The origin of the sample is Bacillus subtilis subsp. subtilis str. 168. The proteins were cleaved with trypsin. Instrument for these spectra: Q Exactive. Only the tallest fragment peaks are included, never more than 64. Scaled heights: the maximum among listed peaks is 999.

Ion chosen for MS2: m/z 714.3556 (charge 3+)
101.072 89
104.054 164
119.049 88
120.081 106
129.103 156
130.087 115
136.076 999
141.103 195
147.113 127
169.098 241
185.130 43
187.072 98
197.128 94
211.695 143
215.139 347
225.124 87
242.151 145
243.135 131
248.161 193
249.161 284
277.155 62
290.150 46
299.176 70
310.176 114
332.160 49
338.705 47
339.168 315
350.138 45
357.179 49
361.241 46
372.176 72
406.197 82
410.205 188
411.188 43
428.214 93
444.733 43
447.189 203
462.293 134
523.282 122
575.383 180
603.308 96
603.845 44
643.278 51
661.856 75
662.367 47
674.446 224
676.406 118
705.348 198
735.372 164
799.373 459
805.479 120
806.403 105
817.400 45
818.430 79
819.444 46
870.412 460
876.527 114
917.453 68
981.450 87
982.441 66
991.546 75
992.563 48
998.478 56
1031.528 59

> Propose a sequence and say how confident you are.
EINALEFAAALQAGVDM[+15.9949]AYK - 0.99

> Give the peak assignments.
101.072 = imm(Q), 104.054 = imm(M), 120.081 = imm(F), 129.103 = y1-H2O+, 130.087 = y1-NH3+, 136.076 = imm(Y), 147.113 = y1+, 185.130 = AL internal, 215.139 = a2+, 225.124 = b2-H2O+, 242.151 = LQ internal, 243.135 = b2+, 290.150 = FAA internal, 310.176 = y2+, 339.168 = b3-H2O+, 357.179 = b3+, 410.205 = b4-H2O+, 411.188 = b4-NH3+, 428.214 = b4+, 523.282 = b5-H2O+, 643.278 = y5+, 735.372 = y7-CH4SO+, 799.373 = y7+, 806.403 = y8-CH4SO+, 817.400 = b7+, 870.412 = y8+, 981.450 = y9-NH3+, 998.478 = y9+

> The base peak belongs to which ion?
You are looking at imm(Y) at m/z 136.076, which corresponds to the immonium ion of tyrosine.

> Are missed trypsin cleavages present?
Missed sites: 0.